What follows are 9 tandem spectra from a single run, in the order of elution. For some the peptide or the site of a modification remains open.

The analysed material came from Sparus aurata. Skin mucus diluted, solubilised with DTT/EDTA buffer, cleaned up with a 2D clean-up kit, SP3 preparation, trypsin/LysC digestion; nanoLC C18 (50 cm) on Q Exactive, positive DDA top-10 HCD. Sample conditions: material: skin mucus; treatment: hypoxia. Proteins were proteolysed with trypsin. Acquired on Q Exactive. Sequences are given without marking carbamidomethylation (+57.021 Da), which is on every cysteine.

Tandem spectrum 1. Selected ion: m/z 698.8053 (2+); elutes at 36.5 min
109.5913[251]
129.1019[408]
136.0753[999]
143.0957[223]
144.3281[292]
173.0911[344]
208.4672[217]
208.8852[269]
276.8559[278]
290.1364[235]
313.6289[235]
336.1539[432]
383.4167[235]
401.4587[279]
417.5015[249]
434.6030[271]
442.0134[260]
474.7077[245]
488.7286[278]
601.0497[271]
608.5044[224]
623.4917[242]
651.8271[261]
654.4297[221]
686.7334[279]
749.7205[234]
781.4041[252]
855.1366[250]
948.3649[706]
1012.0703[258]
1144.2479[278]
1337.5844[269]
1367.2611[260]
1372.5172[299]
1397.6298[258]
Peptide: TAYLPDCEEGNK
Est. probability: 90%
Alternatives: none in contention
Backbone bonds with an ion: 3 of 11
From protein: E3 ubiquitin-protein ligase (LOC115584388, A0A671XR32)
Species: Sparus aurata
Annotation: 129.1019 -> y1-H2O | 136.0753 -> immonium Y | 173.0911 -> b2 | 336.1539 -> b3 | 948.3649 -> y8

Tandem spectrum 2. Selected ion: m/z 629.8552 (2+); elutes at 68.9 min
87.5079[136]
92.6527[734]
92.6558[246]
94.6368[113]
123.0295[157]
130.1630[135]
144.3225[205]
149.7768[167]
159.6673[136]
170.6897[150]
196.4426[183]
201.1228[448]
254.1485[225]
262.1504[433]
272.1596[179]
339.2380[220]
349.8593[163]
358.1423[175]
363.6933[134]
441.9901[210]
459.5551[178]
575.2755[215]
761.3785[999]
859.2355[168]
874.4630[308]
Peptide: IGTLISVTPDSR
Est. probability: 90%
Alternatives: none in contention
Backbone bonds with an ion: 5 of 11
From protein: Proteasome (prosome, macropain) assembly chaperone 3 (PSMG3, A0A671TYJ9)
Species: Sparus aurata
Annotation: 254.1485 -> b3-H2O | 262.1504 -> y2 | 272.1596 -> b3 | 575.2755 -> y5 | 761.3785 -> y7 | 874.4630 -> y8

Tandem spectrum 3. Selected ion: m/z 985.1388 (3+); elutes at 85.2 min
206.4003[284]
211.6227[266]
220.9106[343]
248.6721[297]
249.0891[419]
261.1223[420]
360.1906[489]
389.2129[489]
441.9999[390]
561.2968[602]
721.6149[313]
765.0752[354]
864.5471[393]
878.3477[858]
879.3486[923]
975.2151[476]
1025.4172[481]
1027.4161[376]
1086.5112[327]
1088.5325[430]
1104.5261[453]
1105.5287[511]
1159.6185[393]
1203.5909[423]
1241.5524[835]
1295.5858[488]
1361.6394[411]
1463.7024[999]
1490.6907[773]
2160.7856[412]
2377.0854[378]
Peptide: TSQNFEAAREQVEPYVQQASETANQK
Est. probability: 90%
Alternatives: none in contention
Backbone bonds with an ion: 7 of 25
From protein: Apolipoprotein Eb (apoeb, A0A2R2UKZ3)
Species: Sparus aurata
Annotation: 360.1906 -> internal PYV | 389.2129 -> y3 | 561.2968 -> y5 | 1086.5112 -> y10-H2O | 1088.5325 -> y19²⁺ | 1104.5261 -> y10 | 1105.5287 -> y10+i | 1203.5909 -> y11 | 1361.6394 -> b12 | 1463.7024 -> y13 | 1490.6907 -> b13

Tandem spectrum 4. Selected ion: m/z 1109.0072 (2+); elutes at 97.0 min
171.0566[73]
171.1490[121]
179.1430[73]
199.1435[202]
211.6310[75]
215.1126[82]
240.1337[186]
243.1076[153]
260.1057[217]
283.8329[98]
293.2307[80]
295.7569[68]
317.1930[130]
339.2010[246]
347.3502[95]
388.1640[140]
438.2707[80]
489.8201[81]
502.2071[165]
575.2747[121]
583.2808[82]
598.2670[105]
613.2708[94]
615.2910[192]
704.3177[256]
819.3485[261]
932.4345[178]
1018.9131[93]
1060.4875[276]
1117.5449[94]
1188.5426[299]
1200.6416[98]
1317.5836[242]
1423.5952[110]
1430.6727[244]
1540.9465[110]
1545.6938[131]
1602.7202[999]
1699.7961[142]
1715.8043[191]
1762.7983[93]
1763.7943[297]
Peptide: MQQNIGDLEQQLDEEEAAR
Est. probability: 99%
Alternatives: none in contention
Backbone bonds with an ion: 14 of 18
From protein: Myosin-9 (MYH9, A0A671YF00)
Species: Sparus aurata
Annotation: 215.1126 -> internal QN-CO | 243.1076 -> internal QN | 260.1057 -> b2 | 317.1930 -> y3 | 388.1640 -> b3 | 502.2071 -> b4 | 575.2747 -> y5 | 598.2670 -> b5-NH3 | 615.2910 -> b5 | 704.3177 -> y6 | 819.3485 -> y7 | 932.4345 -> y8 | 1060.4875 -> y9 | 1188.5426 -> y10 | 1317.5836 -> y11 | 1430.6727 -> y12 | 1545.6938 -> y13 | 1602.7202 -> y14 | 1715.8043 -> y15

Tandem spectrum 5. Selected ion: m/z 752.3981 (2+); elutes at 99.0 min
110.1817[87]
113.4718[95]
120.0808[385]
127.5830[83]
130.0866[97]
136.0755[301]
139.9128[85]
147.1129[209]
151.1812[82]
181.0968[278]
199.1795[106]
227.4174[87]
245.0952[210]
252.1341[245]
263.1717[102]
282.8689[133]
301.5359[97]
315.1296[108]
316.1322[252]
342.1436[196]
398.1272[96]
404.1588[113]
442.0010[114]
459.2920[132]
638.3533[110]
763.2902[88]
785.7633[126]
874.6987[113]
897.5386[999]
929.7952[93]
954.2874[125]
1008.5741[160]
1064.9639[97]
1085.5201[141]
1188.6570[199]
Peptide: M(ox)PAYQPLLDQAIK
Est. probability: 90%
Alternatives: none in contention
Backbone bonds with an ion: 5 of 12
From protein: Transaldolase (TALDO1, A0A671TRA6)
Species: Sparus aurata
Annotation: 130.0866 -> y1-NH3 | 136.0755 -> immonium Y | 147.1129 -> y1 | 181.0968 -> b2-CH4SO | 245.0952 -> b2 | 252.1341 -> b3-CH4SO | 315.1296 -> internal DQA | 316.1322 -> b3 | 459.2920 -> y4 | 638.3533 -> internal PLLDQA | 897.5386 -> y8 | 1008.5741 -> y9-NH3 | 1188.6570 -> y10

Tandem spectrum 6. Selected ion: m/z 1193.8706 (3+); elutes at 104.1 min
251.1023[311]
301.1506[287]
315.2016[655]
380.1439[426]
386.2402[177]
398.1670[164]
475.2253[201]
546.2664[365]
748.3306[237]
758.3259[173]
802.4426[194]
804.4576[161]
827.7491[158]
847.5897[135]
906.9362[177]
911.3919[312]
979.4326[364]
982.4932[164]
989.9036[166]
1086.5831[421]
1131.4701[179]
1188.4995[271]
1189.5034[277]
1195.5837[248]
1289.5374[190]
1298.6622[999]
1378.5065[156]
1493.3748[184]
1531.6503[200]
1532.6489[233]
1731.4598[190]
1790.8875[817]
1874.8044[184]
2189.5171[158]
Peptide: NSVQGAQTTIYCAVEPSLENQTGGYYSDCAPAK
Est. probability: 90%
Alternatives: none in contention
Backbone bonds with an ion: 11 of 32
From protein: Retinol dehydrogenase 12, like (rdh12l, A0A671WKX3)
Species: Sparus aurata
Annotation: 301.1506 -> b3 | 315.2016 -> y3 | 386.2402 -> y4 | 546.2664 -> y5 | 748.3306 -> y7 | 911.3919 -> y8 | 979.4326 -> y18²⁺ | 982.4932 -> b10-H2O | 1131.4701 -> y10 | 1188.4995 -> y11 | 1189.5034 -> y11+i | 1289.5374 -> y12 | 1531.6503 -> y14 | 1532.6489 -> y14+i

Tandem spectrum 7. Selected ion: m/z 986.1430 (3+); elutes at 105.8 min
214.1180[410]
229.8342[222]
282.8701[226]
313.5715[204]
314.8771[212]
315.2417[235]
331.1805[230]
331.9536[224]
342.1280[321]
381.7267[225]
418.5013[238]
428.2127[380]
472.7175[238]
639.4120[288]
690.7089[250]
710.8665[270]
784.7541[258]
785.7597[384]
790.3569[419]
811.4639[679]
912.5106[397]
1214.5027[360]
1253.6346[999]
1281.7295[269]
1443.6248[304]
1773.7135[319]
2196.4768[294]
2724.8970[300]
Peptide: M(ox)VVGQAGMPGPAGGLGGSYPEDTPPIETVR
Est. probability: 30%
Alternatives: MVVGQAGM(ox)PGPAGGLGGSYPEDTPPIETVR - 30%; none of these - 40%
Localization is not certain.
Annotation under the best match: 342.1280 -> internal PED | 790.3569 -> b8 | 811.4639 -> y7 | 912.5106 -> y8 | 1253.6346 -> y11

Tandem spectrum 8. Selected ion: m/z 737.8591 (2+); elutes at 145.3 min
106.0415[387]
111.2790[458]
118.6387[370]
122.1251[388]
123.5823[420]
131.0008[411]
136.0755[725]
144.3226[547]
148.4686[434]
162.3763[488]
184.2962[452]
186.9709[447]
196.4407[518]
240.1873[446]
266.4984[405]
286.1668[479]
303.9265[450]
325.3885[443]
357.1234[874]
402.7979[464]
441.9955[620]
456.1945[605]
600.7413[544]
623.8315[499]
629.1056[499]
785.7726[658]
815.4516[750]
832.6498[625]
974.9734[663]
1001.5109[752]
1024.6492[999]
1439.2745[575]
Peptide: (ac)-MNSVADWLVQNR
Est. probability: 60%
Alternatives: none of these - 40%
Annotation: 357.1234 -> b3-H2O | 456.1945 -> b4-H2O | 815.4516 -> y6 | 1001.5109 -> y8

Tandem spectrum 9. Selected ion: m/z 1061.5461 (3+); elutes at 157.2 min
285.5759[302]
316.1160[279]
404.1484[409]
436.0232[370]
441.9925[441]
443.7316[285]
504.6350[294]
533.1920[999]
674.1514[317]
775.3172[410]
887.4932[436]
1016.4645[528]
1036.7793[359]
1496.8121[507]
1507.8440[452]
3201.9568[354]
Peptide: (ac)-MTEELEQILSQLTQPDNAVIQQATAQLK
Est. probability: 60%
Alternatives: none of these - 40%
Annotation: 404.1484 -> b3 | 533.1920 -> b4 | 775.3172 -> b6 | 887.4932 -> y8 | 1016.4645 -> b8 | 1496.8121 -> y14